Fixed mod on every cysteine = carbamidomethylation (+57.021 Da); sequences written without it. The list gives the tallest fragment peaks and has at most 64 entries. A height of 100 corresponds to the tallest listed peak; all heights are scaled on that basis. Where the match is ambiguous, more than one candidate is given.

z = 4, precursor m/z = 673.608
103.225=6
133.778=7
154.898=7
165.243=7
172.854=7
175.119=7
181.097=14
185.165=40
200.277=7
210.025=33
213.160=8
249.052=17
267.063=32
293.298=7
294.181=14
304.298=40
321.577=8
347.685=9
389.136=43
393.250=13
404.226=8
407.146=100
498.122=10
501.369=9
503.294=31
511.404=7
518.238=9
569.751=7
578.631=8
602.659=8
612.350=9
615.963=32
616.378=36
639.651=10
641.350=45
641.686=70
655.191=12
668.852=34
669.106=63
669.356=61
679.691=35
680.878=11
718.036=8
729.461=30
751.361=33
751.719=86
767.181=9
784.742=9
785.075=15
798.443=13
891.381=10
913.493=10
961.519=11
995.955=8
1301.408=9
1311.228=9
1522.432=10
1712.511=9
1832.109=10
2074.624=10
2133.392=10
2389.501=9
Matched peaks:
y1 175.119
y3 404.226
y4 503.294
y5 616.378
y6 729.461
y13^2 798.443
y16^2 961.519
y16^3 641.350
y17^3 679.691
y18^3 718.036
y19^3 751.719
y20^3 784.742
b7-18 751.361
precursor-18^4 668.852
precursor-17^4 669.106
y16^3 iso1 641.686
precursor-17^4 iso1 669.356
y20^3 iso1 785.075
Best candidate: QPLVTDDPTQVHHHQEVILVQTR at M+1 0.90
PTMs: none | Molecular formula: C117H188N36O37 | Monoisotopic mass: 2689.3936 Da | Share of listed intensity explained: 47% | Protein: Transcriptional repressor protein YY1 (YY1, P25490) | Location: 87-109 | Organism: Homo sapiens | Order not fixed by the main ion series: Q1-L3, P8-Q10, V11-V17, Q21-T22

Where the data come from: Species sampled: Homo sapiens. The sample: strain: U2OS; material: cells; method: Q Exactive HF; fraction: F0. Acquired with HCD fragmentation.